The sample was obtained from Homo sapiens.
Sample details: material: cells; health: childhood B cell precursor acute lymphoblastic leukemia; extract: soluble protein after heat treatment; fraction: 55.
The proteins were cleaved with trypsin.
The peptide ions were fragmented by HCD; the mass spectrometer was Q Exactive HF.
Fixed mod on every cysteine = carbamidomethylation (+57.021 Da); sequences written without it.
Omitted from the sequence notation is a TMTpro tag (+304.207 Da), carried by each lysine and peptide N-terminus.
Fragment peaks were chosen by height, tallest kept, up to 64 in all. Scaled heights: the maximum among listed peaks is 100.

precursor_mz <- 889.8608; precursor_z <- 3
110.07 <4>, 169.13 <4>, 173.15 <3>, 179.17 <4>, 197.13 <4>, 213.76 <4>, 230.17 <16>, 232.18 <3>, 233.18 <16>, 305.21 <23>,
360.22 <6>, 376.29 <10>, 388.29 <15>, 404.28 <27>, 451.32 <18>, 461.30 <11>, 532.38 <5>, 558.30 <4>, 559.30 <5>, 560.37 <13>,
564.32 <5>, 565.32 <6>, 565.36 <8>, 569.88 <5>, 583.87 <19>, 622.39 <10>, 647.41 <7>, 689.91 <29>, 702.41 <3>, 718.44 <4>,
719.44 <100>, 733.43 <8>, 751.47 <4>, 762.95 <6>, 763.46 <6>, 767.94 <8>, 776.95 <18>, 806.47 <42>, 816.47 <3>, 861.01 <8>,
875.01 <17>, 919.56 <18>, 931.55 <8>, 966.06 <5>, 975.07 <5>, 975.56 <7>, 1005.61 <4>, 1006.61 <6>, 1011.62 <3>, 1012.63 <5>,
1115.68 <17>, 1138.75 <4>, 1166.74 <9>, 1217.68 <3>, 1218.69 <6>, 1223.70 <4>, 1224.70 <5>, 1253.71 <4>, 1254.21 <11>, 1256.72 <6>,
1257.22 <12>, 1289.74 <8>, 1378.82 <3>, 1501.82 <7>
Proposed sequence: VGVSSKPDSSPVLSPGNK - very strong
Precursor mass error: +6.8 ppm; Intensity explained: 71%; Protein's organism: Homo sapiens; Observed mass: 2666.561 Da
Peak assignments: {"y1": 451.32, "y2": 565.36, "y3": 622.39, "y4": 719.44, "y4(2+)": 360.22, "y5": 806.47, "y6": 919.56, "y8": 1115.68, "y10": 1289.74, "y12": 1501.82, "b1": 404.28, "b2": 461.30, "b3": 560.37, "b4": 647.41, "b6": 1166.74, "b6(2+)": 583.87, "b8": 1378.82, "b8(2+)": 689.91, "b9(2+)": 733.43, "b10(2+)": 776.95, "b12(2+)": 875.01, "b13(2+)": 931.55, "b14(2+)": 975.07, "y4-17": 702.41, "b10-18(2+)": 767.94, "b11-18(2+)": 816.47, "b14-18(2+)": 966.06, "a1": 376.29, "a3": 532.38, "a6": 1138.75, "internal PV-28": 169.13, "internal PV": 197.13, "tag ion": 305.21}